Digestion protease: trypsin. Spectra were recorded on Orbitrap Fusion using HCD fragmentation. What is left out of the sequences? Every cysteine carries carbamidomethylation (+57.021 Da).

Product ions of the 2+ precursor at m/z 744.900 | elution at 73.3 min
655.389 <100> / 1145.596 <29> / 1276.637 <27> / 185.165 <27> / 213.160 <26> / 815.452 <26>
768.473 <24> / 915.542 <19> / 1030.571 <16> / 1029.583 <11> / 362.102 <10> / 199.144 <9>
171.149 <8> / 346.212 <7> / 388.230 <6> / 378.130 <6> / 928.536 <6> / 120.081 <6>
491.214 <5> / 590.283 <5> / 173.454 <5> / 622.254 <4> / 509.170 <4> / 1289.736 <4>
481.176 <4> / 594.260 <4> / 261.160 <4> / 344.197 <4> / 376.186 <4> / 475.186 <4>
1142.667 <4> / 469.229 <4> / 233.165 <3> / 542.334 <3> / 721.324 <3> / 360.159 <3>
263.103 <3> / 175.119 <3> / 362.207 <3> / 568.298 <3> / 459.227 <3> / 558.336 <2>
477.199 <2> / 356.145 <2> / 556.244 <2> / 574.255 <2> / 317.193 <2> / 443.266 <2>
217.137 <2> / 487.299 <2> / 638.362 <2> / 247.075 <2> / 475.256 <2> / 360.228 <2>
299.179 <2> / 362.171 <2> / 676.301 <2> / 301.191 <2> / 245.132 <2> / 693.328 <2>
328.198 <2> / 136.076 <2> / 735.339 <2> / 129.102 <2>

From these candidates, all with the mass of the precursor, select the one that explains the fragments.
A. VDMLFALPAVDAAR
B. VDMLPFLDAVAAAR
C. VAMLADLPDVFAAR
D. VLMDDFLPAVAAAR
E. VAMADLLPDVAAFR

It is D, VLMDDFLPAVAAAR. How many b and y ions does each candidate match? 4 for A, 7 for B, 2 for C, 17 for D and 1 for E.

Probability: 99%
Peaks accounted for: imm(F) at 120.08; y1 at 175.12; a2 at 185.17; b2 at 213.16; LM-CO internal at 217.14; FL-CO internal at 233.17; LM internal at 245.13; MD internal at 247.08; FL internal at 261.16; DF internal at 263.10; y3 at 317.19; y7++ at 328.20; b3 at 344.20; LMD internal at 360.16; MDD internal at 362.10; DFL internal at 376.19; DDF internal at 378.13; y4 at 388.23; b4 at 459.23; LMDD internal at 475.19; y5 at 487.30; DDFL internal at 491.21; MDDF internal at 509.17; b5-H2O at 556.24; y6 at 558.34; b5 at 574.26; y7-NH3 at 638.36; y7 at 655.39; a6 at 693.33; b6 at 721.32; y8 at 768.47; y9 at 915.54; y10 at 1030.57; y11 at 1145.60; y12 at 1276.64
Likely also present: VVFLTIPEEIVTK (2+, m/z 744.44): b2 at 199.14; b3 at 346.21; y7 at 815.45; y8 at 928.54; y9 at 1029.58; y10 at 1142.67; y11 at 1289.74